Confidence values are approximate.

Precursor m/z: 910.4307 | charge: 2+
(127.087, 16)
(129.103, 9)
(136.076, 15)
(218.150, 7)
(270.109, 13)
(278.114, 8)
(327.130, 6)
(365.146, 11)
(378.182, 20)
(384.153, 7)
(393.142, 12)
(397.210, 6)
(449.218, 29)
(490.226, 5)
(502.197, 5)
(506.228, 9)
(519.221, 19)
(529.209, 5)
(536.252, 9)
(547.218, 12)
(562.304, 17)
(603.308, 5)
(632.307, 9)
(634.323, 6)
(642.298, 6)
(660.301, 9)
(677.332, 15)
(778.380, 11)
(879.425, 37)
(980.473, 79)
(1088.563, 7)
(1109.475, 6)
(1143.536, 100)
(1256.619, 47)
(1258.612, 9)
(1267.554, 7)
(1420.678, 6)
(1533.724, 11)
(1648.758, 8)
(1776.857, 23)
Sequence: [Carbamyl]-KDGGYLYTTTDIAC[Carbamidomethyl]AK [55%]; K[Carbamyl]DGGYLYTTTDIAC[Carbamidomethyl]AK [35%]
Protein: Arginine--tRNA ligase (argS, A0ABD0BUD5); Location: 307-322; Protein's organism: Enterobacter cloacae
Peak assignments (best match): 129.103 y1-H2O, 136.076 imm(Y), 218.150 y2, 270.109 b2-NH3, 278.114 internal GGY, 327.130 b3-NH3, 378.182 y3, 384.153 b4-NH3, 393.142 internal DGGY, 449.218 y4, 547.218 b5-NH3, 562.304 y5, 660.301 b6-NH3, 677.332 b6, 778.380 y7, 879.425 y8, 980.473 y9, 1143.536 b10, 1256.619 y11, 1533.724 y14, 1648.758 y15

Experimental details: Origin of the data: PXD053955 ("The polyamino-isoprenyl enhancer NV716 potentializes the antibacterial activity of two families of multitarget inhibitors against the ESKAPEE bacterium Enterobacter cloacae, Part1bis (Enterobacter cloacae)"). Source organism: Enterobacter cloacae. Proteolytic enzyme: trypsin. Data were collected on Q Exactive Plus. Processing: isotope clusters collapsed and converted to charge 1; other peaks left as measured.